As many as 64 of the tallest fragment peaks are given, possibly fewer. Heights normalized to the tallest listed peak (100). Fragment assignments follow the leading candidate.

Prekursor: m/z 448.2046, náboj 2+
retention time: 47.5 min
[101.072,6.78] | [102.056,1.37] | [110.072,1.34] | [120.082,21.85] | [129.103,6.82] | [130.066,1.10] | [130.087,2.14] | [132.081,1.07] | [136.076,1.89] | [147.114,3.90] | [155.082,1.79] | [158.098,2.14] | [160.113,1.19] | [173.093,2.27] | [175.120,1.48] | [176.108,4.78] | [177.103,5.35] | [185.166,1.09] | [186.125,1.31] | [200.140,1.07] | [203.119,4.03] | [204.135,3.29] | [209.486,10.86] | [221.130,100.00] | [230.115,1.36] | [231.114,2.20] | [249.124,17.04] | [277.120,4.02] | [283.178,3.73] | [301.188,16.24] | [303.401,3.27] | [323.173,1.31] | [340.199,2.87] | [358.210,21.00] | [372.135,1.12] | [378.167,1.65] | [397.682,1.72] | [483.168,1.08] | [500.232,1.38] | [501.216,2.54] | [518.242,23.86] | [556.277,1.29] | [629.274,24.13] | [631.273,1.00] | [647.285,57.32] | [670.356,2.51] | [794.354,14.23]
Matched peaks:
- y1, 147.114
- y2, 204.135
- y3, 301.188
- y4, 358.210
- y5, 518.242
- y6, 647.285
- y7, 794.354
- y7++, 397.682
- b2, 249.124
- b3, 378.167
- y1-H2O, 129.103
- y1-NH3, 130.087
- y2-H2O, 186.125
- y3-H2O, 283.178
- y4-H2O, 340.199
- y5-NH3, 501.216
- y6-H2O, 629.274
- b2-H2O, 231.114
- a2, 221.130
- int(GP), 155.082
- int(FE), 277.120
- int(C(cam)GPG), 372.135
- imm E, 102.056
- imm F, 120.082
Assignment: TFEC(cam)GPGK (confident)
Precursor error: +4.6 ppm
Explained intensity: 85%
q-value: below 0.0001
Taxon: Drosophila melanogaster

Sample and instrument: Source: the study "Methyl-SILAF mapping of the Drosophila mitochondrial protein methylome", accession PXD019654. The sample was sourced from Drosophila melanogaster. Proteins were subjected to digestion with trypsin. Precursor fragmentation: HCD.